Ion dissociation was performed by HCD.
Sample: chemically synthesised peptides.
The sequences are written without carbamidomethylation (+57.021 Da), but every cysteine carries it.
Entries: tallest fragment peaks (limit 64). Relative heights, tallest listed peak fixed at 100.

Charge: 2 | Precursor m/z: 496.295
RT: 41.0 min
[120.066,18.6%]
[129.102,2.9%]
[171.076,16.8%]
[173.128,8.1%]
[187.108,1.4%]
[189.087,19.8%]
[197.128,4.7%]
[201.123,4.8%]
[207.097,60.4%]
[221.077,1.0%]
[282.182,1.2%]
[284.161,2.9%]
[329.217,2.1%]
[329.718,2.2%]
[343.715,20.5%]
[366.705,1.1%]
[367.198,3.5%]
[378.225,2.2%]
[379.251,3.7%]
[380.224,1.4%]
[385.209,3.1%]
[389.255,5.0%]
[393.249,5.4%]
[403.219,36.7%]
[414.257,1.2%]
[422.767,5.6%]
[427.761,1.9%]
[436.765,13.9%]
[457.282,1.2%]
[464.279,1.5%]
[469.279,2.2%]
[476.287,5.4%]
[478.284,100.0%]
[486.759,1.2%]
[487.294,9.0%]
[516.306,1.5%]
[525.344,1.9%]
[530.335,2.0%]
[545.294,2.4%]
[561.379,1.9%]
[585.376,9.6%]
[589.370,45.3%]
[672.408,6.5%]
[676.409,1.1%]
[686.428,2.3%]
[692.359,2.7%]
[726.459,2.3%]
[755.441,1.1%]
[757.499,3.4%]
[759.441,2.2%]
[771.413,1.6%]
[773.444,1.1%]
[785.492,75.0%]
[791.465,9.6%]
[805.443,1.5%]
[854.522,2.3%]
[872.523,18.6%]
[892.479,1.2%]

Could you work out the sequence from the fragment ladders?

The neutral mass of the precursor (m/z 496.295, 2+) is 990.575 Da.

y series, read from the C-terminus, starting from water plus a proton (19.018):
y1 120.066: +101.048 = T
y2 207.097: +87.031 = S
y4 403.219: +196.122 = a gap that fits P + V (order open)
y5 516.306: +113.087 = L/I
y7 791.465: +275.159 = a gap that fits F + K (order open)
Last y ion to whole peptide (MH+): 200.12 = a gap that fits L/I + S, or T + V (order open)

From the N-terminus, the b series, with one proton (1.007) as its origin:
b2 201.123: +200.116 = a gap that fits L/I + S, or T + V (order open)
b3 329.217: +128.094 = K
b4 476.287: +147.070 = F
b5 589.370: +113.083 = L/I
b6 686.428: +97.058 = P
b7 785.492: +99.064 = V
b8 872.523: +87.031 = S
Difference between MH+ less water and the last b ion: 101.05 = T

The steps fix <gap 200.116>KFLPVST, where a mass stands for residues that they leave open. Each L may be isoleucine.

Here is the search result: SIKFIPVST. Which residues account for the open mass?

The gap of 200.116 is SI, calculated 200.116.
Peptide mass: 990.575 Da (calculated).

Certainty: 99%
Explained peaks:
b7	785.492
y2	207.097
b5	589.370
y4	403.219
b6^2	343.715
y2-H2O	189.087
b8	872.523
y1	120.066
b8^2	436.765
y7	791.465
precursor-H2O^2	487.294
a2	173.128
b7^2	393.249
b4	476.287
int IKF	389.255
b2	201.123
int PV	197.128
a7	757.499
y4-H2O	385.209
int PVS	284.161
b6	686.428
b3	329.217
a5	561.379
b8-H2O^2	427.761
y5	516.306
int VS	187.108
int FIPV	457.282